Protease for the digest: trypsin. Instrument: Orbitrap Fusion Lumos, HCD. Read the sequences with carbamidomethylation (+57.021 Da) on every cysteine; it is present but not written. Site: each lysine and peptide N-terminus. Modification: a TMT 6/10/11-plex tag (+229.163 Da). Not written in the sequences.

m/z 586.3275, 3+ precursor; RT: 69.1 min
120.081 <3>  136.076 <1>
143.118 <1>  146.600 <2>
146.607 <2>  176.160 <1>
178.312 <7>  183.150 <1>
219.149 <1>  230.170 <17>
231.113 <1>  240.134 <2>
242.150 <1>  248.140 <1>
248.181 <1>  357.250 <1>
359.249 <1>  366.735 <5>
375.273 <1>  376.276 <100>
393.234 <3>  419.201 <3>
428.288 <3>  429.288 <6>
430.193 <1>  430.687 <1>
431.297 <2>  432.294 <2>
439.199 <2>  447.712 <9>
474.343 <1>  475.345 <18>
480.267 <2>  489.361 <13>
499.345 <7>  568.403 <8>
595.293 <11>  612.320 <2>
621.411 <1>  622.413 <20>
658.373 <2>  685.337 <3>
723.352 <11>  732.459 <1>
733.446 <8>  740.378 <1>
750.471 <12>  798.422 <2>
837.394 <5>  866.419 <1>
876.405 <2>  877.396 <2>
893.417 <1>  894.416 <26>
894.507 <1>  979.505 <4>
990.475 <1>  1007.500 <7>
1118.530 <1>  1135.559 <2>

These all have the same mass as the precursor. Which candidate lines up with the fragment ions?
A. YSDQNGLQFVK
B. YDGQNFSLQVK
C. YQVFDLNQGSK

A fits best. In terms of matched b and y ions, the counts are 12 for A, 3 for B and 2 for C.

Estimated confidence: 0.99
Annotation: y1 (376.276), b6 (894.416), y3 (622.413), y2 (475.345), tag ion (230.170), y4 (750.471), b4 (723.352), b3 (595.293), y4-NH3 (733.446), b7 (1007.500), b5 (837.394), a7 (979.505), b1 (393.234), immonium F (120.081), b8 (1135.559), b2 (480.267), b6-NH3 (877.396), b6-H2O (876.405), a6 (866.419), int(LQ) (242.150), y4-H2O (732.459), b7-NH3 (990.475), y1-NH3 (359.249), immonium Y (136.076), b8-NH3 (1118.530)